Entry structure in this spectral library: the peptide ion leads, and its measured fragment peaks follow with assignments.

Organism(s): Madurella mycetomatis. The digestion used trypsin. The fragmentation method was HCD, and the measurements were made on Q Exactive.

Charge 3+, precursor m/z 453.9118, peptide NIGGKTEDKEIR
'141.102': 26, '155.118': 32, '158.092': 10 "y1-NH3", '158.964': 35, '175.119': 50 "y1"
'183.113': 23, '186.124': 28 "GK internal", '189.552': 10, '200.139': 100 "a2", '232.141': 31
'249.360': 10, '288.204': 65 "y2", '300.864': 16, '304.850': 30, '367.208': 13
'384.235': 39, '407.452': 13, '417.246': 26 "y3", '467.312': 14, '469.313': 14
'545.340': 53 "y4", '566.805': 25 "y10++", '571.808': 19, '589.292': 25, '660.372': 25 "y5"
'789.413': 68 "y6", '856.413': 15, '872.470': 16, '890.461': 80 "y7", '1053.723': 21
Confidence: high

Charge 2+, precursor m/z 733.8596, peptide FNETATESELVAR
'158.093': 9 "y1-NH3", '159.092': 7, '171.113': 10 "VA internal", '173.092': 8 "TA internal", '173.128': 9
'175.086': 7, '175.119': 31 "y1", '201.124': 10, '203.102': 7 "ET-CO internal", '213.087': 9 "ET-H2O internal"
'216.098': 7 "NE-CO internal", '217.098': 39, '226.082': 10 "NE-H2O internal", '228.065': 5, '229.129': 8 "y2-NH3"
'231.096': 6 "ET internal", '232.140': 30, '234.123': 13 "a2", '244.092': 19 "NE internal", '245.092': 34 "b2-NH3"
'246.124': 7, '246.156': 18 "y2", '262.118': 54 "b2", '274.119': 8, '310.102': 9
'327.130': 12 "NET-H2O internal", '328.116': 8, '330.170': 7, '345.141': 10 "NET internal", '345.224': 11 "y3"
'367.162': 7, '374.135': 15 "b3-NH3", '391.160': 14 "b3", '429.172': 11, '447.177': 8
'454.232': 6, '457.172': 14, '458.311': 30 "y4", '474.194': 8 "b4-H2O", '500.205': 9
'587.349': 16 "y5", '617.828': 6, '631.299': 7, '674.383': 64 "y6", '687.780': 7
'741.424': 33, '785.413': 7 "y7-H2O", '803.431': 42 "y7", '824.445': 6, '842.466': 8
'886.463': 9 "y8-H2O", '904.473': 100 "y8", '943.533': 6, '957.507': 8 "y9-H2O", '958.492': 9 "y9-NH3"
'975.507': 91 "y9", '1032.544': 7, '1040.568': 39, '1058.562': 6, '1059.540': 8 "y10-NH3"
'1076.556': 74 "y10", '1187.587': 15 "y11-H2O", '1205.610': 47 "y11", '1206.598': 21
Confidence: high

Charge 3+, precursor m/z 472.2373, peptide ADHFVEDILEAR
'147.113': 6, '155.081': 6, '156.077': 15, '157.134': 18, '158.093': 30 "y1-NH3"
'159.092': 23, '170.060': 8, '175.119': 67 "y1", '177.102': 6, '181.097': 6
'183.112': 10, '183.150': 6, '184.072': 9, '186.124': 5, '195.040': 6
'199.180': 8, '200.140': 5, '201.123': 20, '212.067': 8, '215.139': 14 "LE-CO internal"
'227.066': 7, '228.134': 21, '229.093': 14, '229.130': 23 "y2-NH3", '235.108': 9
'243.134': 9 "LE internal", '246.156': 99 "y2", '253.093': 13 "DH internal", '257.140': 14 "HF-CO internal", '271.176': 14
'271.639': 7, '285.134': 17 "HF internal", '288.202': 9, '294.181': 7, '296.197': 6
'297.157': 5, '306.119': 38 "b3-H2O", '324.095': 7, '324.130': 100 "b3", '340.160': 8
'357.189': 17 "y3-H2O", '366.193': 6, '375.198': 89 "y3", '400.162': 7 "DHF internal", '443.204': 25
'453.186': 9 "b4-H2O", '488.278': 98 "y4", '492.282': 20, '542.274': 5 "a5", '552.253': 5 "b5-H2O"
'570.269': 30 "b5", '573.335': 22, '601.409': 22, '602.400': 6, '605.362': 5
'628.271': 11, '679.966': 5, '699.308': 10 "b6", '714.488': 11, '715.478': 6
'716.394': 11 "y6", '742.456': 5, '759.415': 21, '814.333': 31 "b7"
Confidence: high